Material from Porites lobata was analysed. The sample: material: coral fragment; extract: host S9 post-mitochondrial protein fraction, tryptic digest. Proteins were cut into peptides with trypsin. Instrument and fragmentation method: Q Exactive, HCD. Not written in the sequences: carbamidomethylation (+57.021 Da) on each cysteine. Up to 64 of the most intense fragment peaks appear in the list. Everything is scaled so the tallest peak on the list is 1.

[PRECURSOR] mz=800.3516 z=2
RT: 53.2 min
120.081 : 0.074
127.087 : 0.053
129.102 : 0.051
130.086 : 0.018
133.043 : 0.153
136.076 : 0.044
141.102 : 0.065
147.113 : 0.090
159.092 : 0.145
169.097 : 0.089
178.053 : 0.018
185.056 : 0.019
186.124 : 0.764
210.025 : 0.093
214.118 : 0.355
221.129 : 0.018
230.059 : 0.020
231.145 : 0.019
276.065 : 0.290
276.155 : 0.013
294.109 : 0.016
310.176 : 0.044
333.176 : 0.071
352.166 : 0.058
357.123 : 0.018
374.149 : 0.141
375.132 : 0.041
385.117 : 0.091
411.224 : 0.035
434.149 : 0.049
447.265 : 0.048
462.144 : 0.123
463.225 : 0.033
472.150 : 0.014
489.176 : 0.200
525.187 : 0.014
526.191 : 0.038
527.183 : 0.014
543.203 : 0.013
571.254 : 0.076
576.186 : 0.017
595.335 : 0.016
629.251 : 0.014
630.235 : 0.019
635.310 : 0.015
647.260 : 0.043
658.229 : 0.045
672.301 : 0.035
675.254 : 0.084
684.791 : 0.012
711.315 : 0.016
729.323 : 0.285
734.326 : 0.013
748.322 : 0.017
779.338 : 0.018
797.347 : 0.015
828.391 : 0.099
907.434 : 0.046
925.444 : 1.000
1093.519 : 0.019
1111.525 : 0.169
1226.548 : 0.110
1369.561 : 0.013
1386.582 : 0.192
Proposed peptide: NVCDWPVGTCTYK
Match confidence: almost certain, 99%
Modifications: only the fixed ones | Elemental formula: C69H102N18O22S2 | Intensity explained: 82% | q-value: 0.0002 | Protein: CUB domain-containing protein (PLOB_00001911, A0ABN8Q3W8) | Measured neutral mass: 1598.689 Da
Peaks accounted for:
* 147.11 = y1
* 310.18 = y2
* 411.22 = y3
* 571.25 = y4
* 672.30 = y5
* 729.32 = y6
* 828.39 = y7
* 925.44 = y8
* 463.23 = y8++
* 1111.53 = y9
* 1226.55 = y10
* 1386.58 = y11
* 214.12 = b2
* 374.15 = b3
* 489.18 = b4
* 675.25 = b5
* 129.10 = y1-H2O
* 130.09 = y1-NH3
* 711.32 = y6-H2O
* 907.43 = y8-H2O
* 1093.52 = y9-H2O
* 1369.56 = y11-NH3
* 684.79 = y11-H2O++
* 734.33 = y12-H2O++
* 357.12 = b3-NH3
* 472.15 = b4-NH3
* 658.23 = b5-NH3
* 186.12 = a2
* 647.26 = a5
* 276.07 = internal CD
* 375.13 = internal VCD
* 462.14 = internal CDW
* 133.04 = imm(C(cam))
* 136.08 = imm(Y)
* 159.09 = imm(W)